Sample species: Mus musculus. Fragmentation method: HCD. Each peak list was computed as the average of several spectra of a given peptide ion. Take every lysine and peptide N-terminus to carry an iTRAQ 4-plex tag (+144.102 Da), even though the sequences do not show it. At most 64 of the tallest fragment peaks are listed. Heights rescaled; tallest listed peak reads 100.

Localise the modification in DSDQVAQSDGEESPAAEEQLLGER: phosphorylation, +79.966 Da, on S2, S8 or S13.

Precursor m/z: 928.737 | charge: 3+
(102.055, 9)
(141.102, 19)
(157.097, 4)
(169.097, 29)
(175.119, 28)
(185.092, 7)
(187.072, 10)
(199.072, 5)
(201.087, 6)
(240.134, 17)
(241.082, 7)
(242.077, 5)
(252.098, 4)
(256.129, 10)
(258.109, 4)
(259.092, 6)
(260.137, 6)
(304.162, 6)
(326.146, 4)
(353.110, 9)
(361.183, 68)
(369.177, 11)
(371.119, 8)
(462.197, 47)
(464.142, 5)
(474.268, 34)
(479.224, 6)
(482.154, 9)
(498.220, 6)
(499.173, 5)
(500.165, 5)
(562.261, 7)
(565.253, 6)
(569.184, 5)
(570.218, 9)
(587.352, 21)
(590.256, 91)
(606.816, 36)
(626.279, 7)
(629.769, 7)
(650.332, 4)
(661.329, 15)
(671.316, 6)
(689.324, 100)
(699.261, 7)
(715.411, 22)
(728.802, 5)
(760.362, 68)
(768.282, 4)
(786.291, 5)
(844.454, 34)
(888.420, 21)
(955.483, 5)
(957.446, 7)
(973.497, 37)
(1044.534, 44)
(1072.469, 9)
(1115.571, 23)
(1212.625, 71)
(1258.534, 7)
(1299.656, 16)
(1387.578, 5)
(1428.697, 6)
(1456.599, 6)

Checked against y12++ at 650.332, y12+ at 1299.656 and y13+ at 1428.697: S8 fits, no fit for S13. The observation of b4+ at 590.256, b5+ at 689.324 and b6+ at 760.362 is consistent with S8 and inconsistent with S2. The location is S8: DSDQVAQS[Phospho]DGEESPAAEEQLLGER.

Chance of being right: 99%
Ions assigned:
175.119 y1+
304.162 y2+
361.183 y3+
474.268 y4+
587.352 y5+
715.411 y6+
844.454 y7+
973.497 y8+
1044.534 y9+
1115.571 y10+
1212.625 y11+
606.816 y11++
1299.656 y12+
650.332 y12++
1428.697 y13+
260.137 b1+
462.197 b3+
590.256 b4+
689.324 b5+
760.362 b6+
888.420 b7+
955.483 y8-H2O+
671.316 b5-H2O+
957.446 b8-H3PO4+
1072.469 b9-H3PO4+
1258.534 b11-H3PO4+
1387.578 b12-H3PO4+
562.261 a4+
661.329 a5+
141.102 int PA-CO
157.097 int SP-CO
169.097 int PA
185.092 int SP
187.072 int GE
201.087 int AE
240.134 int PAA
241.082 int EE-H2O
256.129 int SPA
258.109 int EQ
259.092 int EE
369.177 int PAAE
498.220 int PAAEE
626.279 int PAAEEQ
102.055 immonium E